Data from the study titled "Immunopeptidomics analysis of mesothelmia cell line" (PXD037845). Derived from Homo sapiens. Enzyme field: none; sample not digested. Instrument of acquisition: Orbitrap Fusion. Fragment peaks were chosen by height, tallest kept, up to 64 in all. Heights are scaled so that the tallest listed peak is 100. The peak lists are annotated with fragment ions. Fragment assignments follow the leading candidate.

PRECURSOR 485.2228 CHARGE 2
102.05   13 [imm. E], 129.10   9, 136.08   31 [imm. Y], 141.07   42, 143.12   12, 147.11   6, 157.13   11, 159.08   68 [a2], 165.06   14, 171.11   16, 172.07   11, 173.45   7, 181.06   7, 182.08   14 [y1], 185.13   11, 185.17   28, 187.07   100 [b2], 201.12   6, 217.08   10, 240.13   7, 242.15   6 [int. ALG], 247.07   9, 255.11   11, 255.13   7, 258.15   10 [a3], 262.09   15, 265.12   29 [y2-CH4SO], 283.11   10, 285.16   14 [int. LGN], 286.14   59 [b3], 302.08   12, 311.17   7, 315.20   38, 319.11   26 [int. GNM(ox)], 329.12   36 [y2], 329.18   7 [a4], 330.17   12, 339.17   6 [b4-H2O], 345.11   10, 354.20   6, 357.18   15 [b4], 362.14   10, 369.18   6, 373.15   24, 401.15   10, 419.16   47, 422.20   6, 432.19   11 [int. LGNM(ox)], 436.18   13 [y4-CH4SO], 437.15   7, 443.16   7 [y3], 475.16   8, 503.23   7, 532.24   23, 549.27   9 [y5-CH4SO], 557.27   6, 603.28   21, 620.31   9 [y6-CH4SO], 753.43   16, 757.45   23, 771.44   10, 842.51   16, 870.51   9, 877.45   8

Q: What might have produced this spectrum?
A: GEVALGNM(ox)Y 0.99

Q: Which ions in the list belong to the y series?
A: y1, y2 and y3.